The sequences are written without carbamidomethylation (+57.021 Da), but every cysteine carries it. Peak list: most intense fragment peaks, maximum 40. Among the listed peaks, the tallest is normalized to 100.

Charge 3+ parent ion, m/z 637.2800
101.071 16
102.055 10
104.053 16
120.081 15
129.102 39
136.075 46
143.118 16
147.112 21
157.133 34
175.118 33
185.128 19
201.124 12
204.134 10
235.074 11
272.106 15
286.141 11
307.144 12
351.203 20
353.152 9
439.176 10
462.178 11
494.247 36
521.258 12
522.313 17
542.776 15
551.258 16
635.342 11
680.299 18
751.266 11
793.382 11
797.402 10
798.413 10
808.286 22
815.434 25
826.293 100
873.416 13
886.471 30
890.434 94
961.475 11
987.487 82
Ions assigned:
175.118 → y1 +R
551.258 → y4 +FND
680.299 → y5 +E
793.382 → y6 +I
890.434 → y7 +P
987.487 → y8 +P
494.247 → y8++
542.776 → y9++ +P
353.152 → b4
826.293 → b9
462.178 → b10++ +P
873.416 → y7-NH3
751.266 → b8-H2O
808.286 → b9-H2O
102.055 → Imm-E
120.081 → Imm-F
Peptide candidates:
1. SGHAEGDDGPPPIEFNDR | probable

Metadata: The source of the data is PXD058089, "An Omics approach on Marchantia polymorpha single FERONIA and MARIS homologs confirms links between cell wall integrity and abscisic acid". Species sampled: Marchantia polymorpha. Recorded for this sample: run type: fraction series; material: thallus with rhizoids; pooled conditions: Tak-1, Tak-2, Mpfer-1, Mpmri-1; extract: strong cation exchange fractionation; fraction: SCX fraction 6. Proteolytic enzyme: trypsin. The fragmentation method was HCD, and the measurements were made on Q Exactive Plus.